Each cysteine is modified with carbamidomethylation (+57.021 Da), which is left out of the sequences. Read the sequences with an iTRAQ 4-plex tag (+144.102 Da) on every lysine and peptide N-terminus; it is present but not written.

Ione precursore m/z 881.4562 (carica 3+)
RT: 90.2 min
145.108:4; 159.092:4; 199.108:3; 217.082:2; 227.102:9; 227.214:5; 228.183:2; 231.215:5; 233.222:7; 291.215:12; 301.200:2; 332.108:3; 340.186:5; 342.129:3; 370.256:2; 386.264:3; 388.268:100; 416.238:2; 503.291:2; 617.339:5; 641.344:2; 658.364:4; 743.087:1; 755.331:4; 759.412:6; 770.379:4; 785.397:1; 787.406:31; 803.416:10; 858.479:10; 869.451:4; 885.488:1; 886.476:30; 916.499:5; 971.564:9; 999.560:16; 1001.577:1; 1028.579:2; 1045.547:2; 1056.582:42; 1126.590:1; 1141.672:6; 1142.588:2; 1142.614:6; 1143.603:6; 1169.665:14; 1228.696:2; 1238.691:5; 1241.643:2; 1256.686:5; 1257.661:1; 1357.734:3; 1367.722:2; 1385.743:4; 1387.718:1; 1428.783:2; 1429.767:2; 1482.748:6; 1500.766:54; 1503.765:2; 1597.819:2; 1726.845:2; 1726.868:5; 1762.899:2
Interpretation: DRLEEVIGLSEDPELWNDPK, very strong
Elemental formula: C111[13C]6H184N28[15N]2O39
Calculated mass: 2641.3479 Da
Mass error: -0.4 ppm
Share of listed intensity explained: 88%
Bond coverage: 17 of 19
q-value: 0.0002
Organism: Neisseria gonorrhoeae
Precursor neutral mass: 2641.347 Da
Peak assignments: 388.27: y2, 1500.77: b12, 1056.58: b8, 787.41: b5, 886.48: b6, 999.56: b7, 1169.67: b9, 291.22: y1, 803.42: y5, 858.48: a6, 227.10: int. PE, 971.56: a7, 1482.75: b12-H2O, 759.41: a5, 1141.67: a9, 340.19: int. PEL, 1256.69: b10, 1238.69: b10-H2O, 1726.87: b14, 916.50: y6, 617.34: y4, 770.38: b5-NH3, 869.45: b6-NH3, 1385.74: b11, 658.36: b4, 755.33: int. PELWND, 145.11: tag ion, 159.09: immonium W, 199.11: int. PE-CO, 332.11: int. SED, 342.13: int. EDP, 1228.70: a10, 1142.59: y8, 1028.58: a8, 1597.82: b13, 217.08: int. SE, 1367.72: b11-H2O, 1045.55: y7, 503.29: y3, 370.26: y2-H2O, 641.34: b4-NH3, 416.24: b2

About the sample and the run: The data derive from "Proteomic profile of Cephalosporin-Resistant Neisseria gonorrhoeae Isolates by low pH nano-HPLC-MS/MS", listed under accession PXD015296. Sampled organism(s): Neisseria gonorrhoeae. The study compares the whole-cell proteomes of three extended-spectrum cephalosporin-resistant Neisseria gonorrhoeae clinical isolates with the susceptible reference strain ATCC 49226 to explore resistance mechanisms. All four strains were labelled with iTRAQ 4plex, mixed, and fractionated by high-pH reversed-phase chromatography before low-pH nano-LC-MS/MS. Recorded for this sample: material: cells; medium: GC agar; time: 20 h growth; extract: whole-cell lysate, tryptic peptides; itraq channels: reference strain ATCC 49226 (114) and three cephalosporin-resistant clinical isolates (115, 116, 117). The protein sample was treated with trypsin for digestion. Mass spectrometer used: Q Exactive.